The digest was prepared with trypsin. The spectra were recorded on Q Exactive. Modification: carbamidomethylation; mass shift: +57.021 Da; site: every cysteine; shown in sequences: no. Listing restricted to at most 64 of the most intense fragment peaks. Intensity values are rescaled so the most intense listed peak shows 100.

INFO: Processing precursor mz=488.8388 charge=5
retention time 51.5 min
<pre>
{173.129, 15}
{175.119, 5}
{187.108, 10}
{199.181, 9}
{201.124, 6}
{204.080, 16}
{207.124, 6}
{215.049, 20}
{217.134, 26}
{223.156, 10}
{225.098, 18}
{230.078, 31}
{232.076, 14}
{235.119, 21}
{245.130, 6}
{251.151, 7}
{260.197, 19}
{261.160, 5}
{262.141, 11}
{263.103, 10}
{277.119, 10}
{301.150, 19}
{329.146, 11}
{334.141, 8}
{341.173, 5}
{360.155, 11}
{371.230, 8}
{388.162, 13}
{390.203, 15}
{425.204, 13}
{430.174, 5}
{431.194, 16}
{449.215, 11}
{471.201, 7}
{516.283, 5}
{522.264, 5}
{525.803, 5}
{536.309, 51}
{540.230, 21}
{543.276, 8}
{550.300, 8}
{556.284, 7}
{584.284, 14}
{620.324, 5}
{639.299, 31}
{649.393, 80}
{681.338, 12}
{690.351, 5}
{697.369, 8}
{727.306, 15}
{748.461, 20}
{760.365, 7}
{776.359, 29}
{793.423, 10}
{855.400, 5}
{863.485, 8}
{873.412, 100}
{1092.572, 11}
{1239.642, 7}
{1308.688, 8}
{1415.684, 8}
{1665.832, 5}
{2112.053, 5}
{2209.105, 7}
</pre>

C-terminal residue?
K, that is, lysine.

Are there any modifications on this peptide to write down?
No, there is none to report.

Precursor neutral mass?
Multiplying (m/z − 1.00728) by 5 gives a neutral mass of 2439.158 Da.

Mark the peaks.
204.080 [a2] | 232.076 [b2] | 262.141 [y2] | 334.141 [FDA internal] | 360.155 [PFD internal] | 371.230 [IKE internal] | 425.204 [y3] | 431.194 [PFDA internal] | 449.215 [PHVD internal] | 522.264 [y9^2] | 540.230 [y4] | 639.299 [y5] | 681.338 [PFDAIH internal] | 727.306 [PHVDYD internal] | 776.359 [y6] | 855.400 [y7-H2O] | 873.412 [y7] | 1415.684 [y12] | 1665.832 [y14] | 2112.053 [y18] | 2209.105 [y19]

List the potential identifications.
ACPFDAIHIKEDGLPHVDYDK
Chance of being right: 0.99
Likely interfering peptide: GGDVIFEIK, 2+, precursor 489.27. Ions: 230.078 [b3] | 260.197 [y2] | 329.146 [b4] | 536.309 [y4] | 649.393 [y5] | 748.461 [y6] | 863.485 [y7]